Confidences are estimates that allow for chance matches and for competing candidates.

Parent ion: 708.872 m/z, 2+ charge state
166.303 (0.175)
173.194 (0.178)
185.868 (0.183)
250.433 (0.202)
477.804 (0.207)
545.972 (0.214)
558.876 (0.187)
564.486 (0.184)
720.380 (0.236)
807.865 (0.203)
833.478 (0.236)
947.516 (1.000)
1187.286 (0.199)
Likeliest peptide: SDGPIGGITVTANSK, tentative, 60%
Precursor neutral mass: 1415.729 Da
Annotated peaks: 720.380 is y7 | 833.478 is y8 | 947.516 is y10

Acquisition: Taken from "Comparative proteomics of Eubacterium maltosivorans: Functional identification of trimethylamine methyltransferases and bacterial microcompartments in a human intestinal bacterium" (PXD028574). The biological source of the sample is Eubacterium maltosivorans. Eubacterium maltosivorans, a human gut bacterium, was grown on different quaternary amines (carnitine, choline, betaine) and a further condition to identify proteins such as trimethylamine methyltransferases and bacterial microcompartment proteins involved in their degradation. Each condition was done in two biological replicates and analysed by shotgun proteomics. Experimental condition: material: cells; medium: basal medium with 2.5 g/L peptone and 2.5 g/L yeast extract; time: late exponential phase. Peptides were generated by digestion with trypsin. MS instrument: Orbitrap Exploris 480 | fragmentation: HCD.